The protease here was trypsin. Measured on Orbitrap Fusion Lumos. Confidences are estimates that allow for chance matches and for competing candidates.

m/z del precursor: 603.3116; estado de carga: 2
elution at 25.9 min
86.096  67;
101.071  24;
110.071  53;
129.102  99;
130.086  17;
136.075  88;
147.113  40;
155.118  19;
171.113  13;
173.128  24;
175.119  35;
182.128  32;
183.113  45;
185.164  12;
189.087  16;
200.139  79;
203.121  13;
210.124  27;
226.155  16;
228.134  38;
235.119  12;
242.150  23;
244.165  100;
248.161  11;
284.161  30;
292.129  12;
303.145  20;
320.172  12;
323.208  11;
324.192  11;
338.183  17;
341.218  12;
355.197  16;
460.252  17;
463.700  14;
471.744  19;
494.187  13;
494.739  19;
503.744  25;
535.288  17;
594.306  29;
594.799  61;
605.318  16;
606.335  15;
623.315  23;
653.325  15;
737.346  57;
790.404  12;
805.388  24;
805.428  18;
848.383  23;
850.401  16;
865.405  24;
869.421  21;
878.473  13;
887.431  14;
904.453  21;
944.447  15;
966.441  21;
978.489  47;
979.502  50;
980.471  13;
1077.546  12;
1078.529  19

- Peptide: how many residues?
  A total of 10 residues.

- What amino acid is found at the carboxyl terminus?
  It is lysine (K).

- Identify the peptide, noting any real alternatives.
  QVLQSDYQPK 99%

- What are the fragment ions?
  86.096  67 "imm(L/I)";
101.071  24 "a1";
110.071  53 "unassigned";
129.102  99 "y1-H2O";
130.086  17 "y1-NH3";
136.075  88 "imm(Y)";
147.113  40 "y1";
155.118  19 "unassigned";
171.113  13 "unassigned";
173.128  24 "unassigned";
175.119  35 "unassigned";
182.128  32 "unassigned";
183.113  45 "unassigned";
185.164  12 "unassigned";
189.087  16 "unassigned";
200.139  79 "a2";
203.121  13 "unassigned";
210.124  27 "b2-H2O";
226.155  16 "y2-H2O";
228.134  38 "b2";
235.119  12 "unassigned";
242.150  23 "int. LQ";
244.165  100 "y2";
248.161  11 "unassigned";
284.161  30 "unassigned";
292.129  12 "int. YQ";
303.145  20 "unassigned";
320.172  12 "unassigned";
323.208  11 "b3-H2O";
324.192  11 "b3-NH3";
338.183  17 "unassigned";
341.218  12 "b3";
355.197  16 "y3-NH3";
460.252  17 "unassigned";
463.700  14 "unassigned";
471.744  19 "unassigned";
494.187  13 "int. QSDY";
494.739  19 "unassigned";
503.744  25 "unassigned";
535.288  17 "y4";
594.306  29 "prec-H2O++";
594.799  61 "prec-NH3++";
605.318  16 "unassigned";
606.335  15 "unassigned";
623.315  23 "unassigned";
653.325  15 "b6-H2O";
737.346  57 "y6";
790.404  12 "unassigned";
805.388  24 "unassigned";
805.428  18 "unassigned";
848.383  23 "y7-NH3";
850.401  16 "unassigned";
865.405  24 "y7";
869.421  21 "unassigned";
878.473  13 "unassigned";
887.431  14 "unassigned";
904.453  21 "unassigned";
944.447  15 "b8-H2O";
966.441  21 "unassigned";
978.489  47 "y8";
979.502  50 "unassigned";
980.471  13 "unassigned";
1077.546  12 "unassigned";
1078.529  19 "unassigned"